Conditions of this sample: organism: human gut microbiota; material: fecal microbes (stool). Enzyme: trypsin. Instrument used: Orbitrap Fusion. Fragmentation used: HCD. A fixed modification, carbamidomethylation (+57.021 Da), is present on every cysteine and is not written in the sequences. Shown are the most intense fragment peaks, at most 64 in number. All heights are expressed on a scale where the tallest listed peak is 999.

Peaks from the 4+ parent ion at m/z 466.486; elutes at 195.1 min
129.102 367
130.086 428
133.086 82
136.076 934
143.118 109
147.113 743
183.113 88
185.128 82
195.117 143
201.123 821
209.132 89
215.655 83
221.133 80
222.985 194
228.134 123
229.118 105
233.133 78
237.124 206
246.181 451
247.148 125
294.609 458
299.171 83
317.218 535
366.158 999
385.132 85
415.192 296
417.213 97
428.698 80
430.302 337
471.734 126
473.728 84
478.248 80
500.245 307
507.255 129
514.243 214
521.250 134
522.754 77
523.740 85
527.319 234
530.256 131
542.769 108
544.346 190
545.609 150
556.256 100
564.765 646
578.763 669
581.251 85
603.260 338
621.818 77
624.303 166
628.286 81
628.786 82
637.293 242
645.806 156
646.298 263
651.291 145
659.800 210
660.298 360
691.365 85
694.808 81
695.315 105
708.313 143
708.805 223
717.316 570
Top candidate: DLTYQVVLGEYNLAVK and a calcium ion in place of two protons (+37.947 Da), position not fixed by the fragments
Confidence: 90%
Close rivals: nothing close
Precursor neutral mass: 1861.915 Da
Peak assignments: y1-H2O = 129.102; y1-NH3 = 130.086; immonium Y = 136.076; y1 = 147.113; a2 = 201.123; y4 2+ = 215.655; b2 = 229.118; y2 = 246.181; internal NLA = 299.171; y3 = 317.218; y7-H2O 2+ = 428.698; y4 = 430.302; y9-NH3 2+ = 514.243; y9 2+ = 522.754; y5-NH3 = 527.319; y5 = 544.346; y11 2+ = 621.818